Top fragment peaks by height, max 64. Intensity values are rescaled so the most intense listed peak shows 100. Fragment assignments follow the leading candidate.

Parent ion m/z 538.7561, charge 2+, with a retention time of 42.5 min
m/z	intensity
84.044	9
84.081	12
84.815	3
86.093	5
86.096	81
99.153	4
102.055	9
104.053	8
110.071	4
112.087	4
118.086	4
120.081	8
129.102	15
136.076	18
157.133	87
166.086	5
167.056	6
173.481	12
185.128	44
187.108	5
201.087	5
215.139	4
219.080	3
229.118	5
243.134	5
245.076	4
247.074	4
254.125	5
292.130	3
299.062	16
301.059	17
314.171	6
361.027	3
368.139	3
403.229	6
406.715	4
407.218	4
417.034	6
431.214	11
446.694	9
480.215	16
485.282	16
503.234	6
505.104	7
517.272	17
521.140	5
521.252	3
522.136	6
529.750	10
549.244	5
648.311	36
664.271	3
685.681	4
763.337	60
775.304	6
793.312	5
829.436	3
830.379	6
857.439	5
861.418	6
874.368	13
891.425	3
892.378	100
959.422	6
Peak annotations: 118.09 -> y1; 403.23 -> y3; 517.27 -> y4; 648.31 -> y5; 763.34 -> y6; 892.38 -> y7; 446.69 -> y7++; 503.23 -> y8++; 185.13 -> b2; 314.17 -> b3; 830.38 -> b7; 959.42 -> b8; 480.22 -> b8++; 229.12 -> y2-H2O; 874.37 -> y7-H2O; 157.13 -> a2; 529.75 -> precursor-H2O++; 215.14 -> internal LE-CO; 219.08 -> internal DM-CO; 243.13 -> internal LE; 245.08 -> internal ED; 247.07 -> internal DM; 84.04 -> imm. E-H2O; 86.10 -> imm. L/I; 102.06 -> imm. E; 104.05 -> imm. M; 112.09 -> imm. R-NH3
Call: ALEDMNREV
Confidence: 0.99
Chemical formula: C43H73N13O17S | Bond coverage: 8 of 8 | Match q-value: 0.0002 | From protein: Zinc finger protein ZPR1 (ZPR1, O75312) | Protein positions: 109-117 | Stretches of unproven order: none

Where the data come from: Source species: Homo sapiens. The sample: run type: fraction series; strain: SK-N-MC expressing HLA-A*02:01; material: cells; health: Ewing sarcoma; treatment: interferon gamma; dose: 100 IU/mL; time: 24 h; extract: HLA class I peptides (bb7.2 immunoprecipitation); fraction: 3. The peptides were analyzed without enzymatic digestion. MS/MS on Orbitrap Fusion, fragmentation by HCD.